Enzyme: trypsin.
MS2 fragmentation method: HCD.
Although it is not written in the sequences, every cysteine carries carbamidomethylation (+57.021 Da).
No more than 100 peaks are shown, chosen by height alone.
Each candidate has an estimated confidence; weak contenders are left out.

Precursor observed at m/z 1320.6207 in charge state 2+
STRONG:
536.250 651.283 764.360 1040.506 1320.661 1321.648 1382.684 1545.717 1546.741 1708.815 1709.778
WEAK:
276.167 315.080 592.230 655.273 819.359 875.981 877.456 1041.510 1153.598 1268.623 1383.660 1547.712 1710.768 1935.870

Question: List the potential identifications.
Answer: LFGGSNENIYYNDIYLLDMETR (prob. 99%)

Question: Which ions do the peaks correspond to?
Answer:
  1708.815 y13
  1545.717 y12
  1382.684 y11
  536.250 y4
  651.283 y5
  1040.506 y8
  764.360 y6
  877.456 y7
  1153.598 y9
  1041.510 y8 isotope
  1268.623 y10
  276.167 y2
  819.359 b8

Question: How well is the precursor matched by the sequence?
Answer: +2.1 ppm, based on a calculated m/z of 1320.6180.

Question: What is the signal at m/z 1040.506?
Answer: The signal at m/z 1040.506 is annotated y8: the last 8 residues (YLLDMETR), charge 1+.

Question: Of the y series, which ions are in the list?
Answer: y2, y4, y5, y6, y7, y8, y9, y10, y11, y12 and y13.

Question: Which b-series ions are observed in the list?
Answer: b8.